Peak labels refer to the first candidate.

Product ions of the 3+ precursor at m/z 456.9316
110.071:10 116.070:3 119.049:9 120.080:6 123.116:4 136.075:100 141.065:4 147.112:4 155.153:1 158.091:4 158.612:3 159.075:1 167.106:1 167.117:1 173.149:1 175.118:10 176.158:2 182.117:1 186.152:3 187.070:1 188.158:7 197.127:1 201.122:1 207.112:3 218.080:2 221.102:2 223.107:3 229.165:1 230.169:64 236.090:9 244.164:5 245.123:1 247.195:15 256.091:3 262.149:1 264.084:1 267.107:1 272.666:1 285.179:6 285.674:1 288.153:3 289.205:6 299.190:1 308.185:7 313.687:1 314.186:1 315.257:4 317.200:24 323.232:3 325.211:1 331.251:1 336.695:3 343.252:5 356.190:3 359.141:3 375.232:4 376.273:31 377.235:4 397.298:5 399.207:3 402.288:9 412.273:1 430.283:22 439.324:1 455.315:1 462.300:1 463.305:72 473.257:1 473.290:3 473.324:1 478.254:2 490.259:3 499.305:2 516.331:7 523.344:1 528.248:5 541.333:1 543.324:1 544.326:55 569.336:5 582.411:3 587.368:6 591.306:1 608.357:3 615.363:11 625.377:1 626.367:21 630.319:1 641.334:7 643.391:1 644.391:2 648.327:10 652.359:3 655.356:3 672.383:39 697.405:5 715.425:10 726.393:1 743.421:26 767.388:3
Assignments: 376.27 y1, 463.31 y2, 626.37 y3, 313.69 y3^2, 697.41 y4, 317.20 b1, 430.28 b2, 544.33 b3, 615.36 b4, 672.38 b5, 743.42 b6, 608.36 y3-H2O, 412.27 b2-H2O, 655.36 b5-NH3, 726.39 b6-NH3, 289.21 a1, 402.29 a2, 516.33 a3, 587.37 a4, 644.39 a5, 715.43 a6, 356.19 internal-LNAG, 136.08 Imm-Y, 230.17 intact tag
Proposed sequence: [+229.1629]-SLNAGAYSK[+229.1629], confident, 99%
Molecular formula: C55[13C]8H103N13[15N]2O18
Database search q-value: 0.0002
Precursor neutral mass: 1367.773 Da
Order not fixed by the main ion series: none

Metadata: Species in the dataset: Mus musculus and Rattus norvegicus. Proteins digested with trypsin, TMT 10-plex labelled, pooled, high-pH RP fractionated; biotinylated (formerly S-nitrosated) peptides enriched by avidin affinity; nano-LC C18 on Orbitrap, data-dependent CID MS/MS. Digestion was done with trypsin. Acquisition instrument: Q Exactive HF.